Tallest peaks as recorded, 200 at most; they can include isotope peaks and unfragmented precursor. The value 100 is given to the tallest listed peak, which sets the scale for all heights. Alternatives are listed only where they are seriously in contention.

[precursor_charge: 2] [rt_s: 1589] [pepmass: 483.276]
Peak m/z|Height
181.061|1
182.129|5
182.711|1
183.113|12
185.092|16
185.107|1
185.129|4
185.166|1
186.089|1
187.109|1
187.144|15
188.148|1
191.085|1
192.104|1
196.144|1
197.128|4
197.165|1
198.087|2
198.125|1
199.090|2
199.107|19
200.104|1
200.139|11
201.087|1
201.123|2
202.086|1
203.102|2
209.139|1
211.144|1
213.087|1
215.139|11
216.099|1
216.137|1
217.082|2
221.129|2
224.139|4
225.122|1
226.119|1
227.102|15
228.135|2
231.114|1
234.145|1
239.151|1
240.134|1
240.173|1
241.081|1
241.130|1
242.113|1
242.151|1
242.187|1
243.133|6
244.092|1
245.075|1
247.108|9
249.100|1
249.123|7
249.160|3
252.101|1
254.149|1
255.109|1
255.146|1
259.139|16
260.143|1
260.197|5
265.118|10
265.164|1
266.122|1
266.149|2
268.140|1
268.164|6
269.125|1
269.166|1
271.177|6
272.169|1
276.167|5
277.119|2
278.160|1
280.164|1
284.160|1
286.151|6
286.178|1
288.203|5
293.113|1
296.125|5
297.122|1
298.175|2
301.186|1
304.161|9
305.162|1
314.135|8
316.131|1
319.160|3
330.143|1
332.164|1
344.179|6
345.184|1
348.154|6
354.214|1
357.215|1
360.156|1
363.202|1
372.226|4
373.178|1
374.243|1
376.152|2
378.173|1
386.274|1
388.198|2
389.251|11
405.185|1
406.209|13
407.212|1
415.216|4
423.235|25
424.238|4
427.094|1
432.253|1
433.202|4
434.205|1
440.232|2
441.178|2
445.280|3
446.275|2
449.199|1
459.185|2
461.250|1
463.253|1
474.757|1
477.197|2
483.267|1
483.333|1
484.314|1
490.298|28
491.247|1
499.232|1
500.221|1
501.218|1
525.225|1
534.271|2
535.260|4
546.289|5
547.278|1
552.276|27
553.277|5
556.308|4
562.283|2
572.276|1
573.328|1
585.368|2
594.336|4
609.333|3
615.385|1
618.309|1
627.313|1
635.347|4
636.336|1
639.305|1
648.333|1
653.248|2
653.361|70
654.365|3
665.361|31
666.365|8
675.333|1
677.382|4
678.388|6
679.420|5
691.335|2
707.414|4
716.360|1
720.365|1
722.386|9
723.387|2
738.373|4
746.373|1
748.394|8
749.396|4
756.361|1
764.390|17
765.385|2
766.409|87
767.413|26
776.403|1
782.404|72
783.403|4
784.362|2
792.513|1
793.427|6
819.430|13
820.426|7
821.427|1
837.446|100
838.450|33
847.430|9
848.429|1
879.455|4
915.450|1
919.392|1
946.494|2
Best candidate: KATLEFTR [confident, 99%]
Modified residues: none
Chemical formula: C43H72N12O13
Calculated mass: 964.5342 Da
Explained intensity: 47%
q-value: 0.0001
Protein: Calcium-transporting ATPase (LMXM_04_0010, E9AJY3)
Protein positions: 475-482
Taxon: Leishmania mexicana
Neutral mass: 964.537 Da
Stretches of unproven order: T7-R8
What each peak is: 276.17: y2, 423.24: y3, 552.28: y4, 665.36: y5, 766.41: y6, 837.45: y7, 200.14: b2, 301.19: b3, 259.14: y2-NH3, 406.21: y3-NH3, 534.27: y4-H2O, 648.33: y5-NH3, 748.39: y6-H2O, 819.43: y7-H2O, 182.13: b2-H2O, 183.11: b2-NH3, 284.16: b3-NH3, 474.76: precursor-NH3^2, 187.14: internal-TL-CO, 197.13: internal-TL-H2O, 215.14: internal-TL, 221.13: internal-FT-CO, 225.12: internal-LE-H2O, 231.11: internal-FT-H2O, 243.13: internal-LE, 249.12: internal-FT, 268.16: internal-ATL-H2O, 277.12: internal-EF, 286.18: internal-ATL, 344.18: internal-TLE, 415.22: internal-ATLE, 491.25: internal-TLEF, 188.15: internal-TL-CO 13C, 260.14: y2-NH3 13C, 269.17: internal-ATL-H2O 13C, 345.18: internal-TLE 13C, 407.21: y3-NH3 13C, 424.24: y3 13C, 553.28: y4 13C, 666.37: y5 13C, 749.40: y6-H2O 13C, 767.41: y6 13C, 838.45: y7 13C

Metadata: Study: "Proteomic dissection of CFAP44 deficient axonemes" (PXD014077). The sample derives from Leishmania mexicana MHOM/GT/2001/U1103. Experimental condition: strain: MHOM/GT/2001/U1103 Cas9 T7; material: flagellar skeletons (axonemes) of promastigotes; genotype: parental (Cas9 T7); extract: detergent- and salt-insoluble flagellar skeleton fraction. The peptides come from proteins digested with trypsin. Acquisition: HCD on Q Exactive.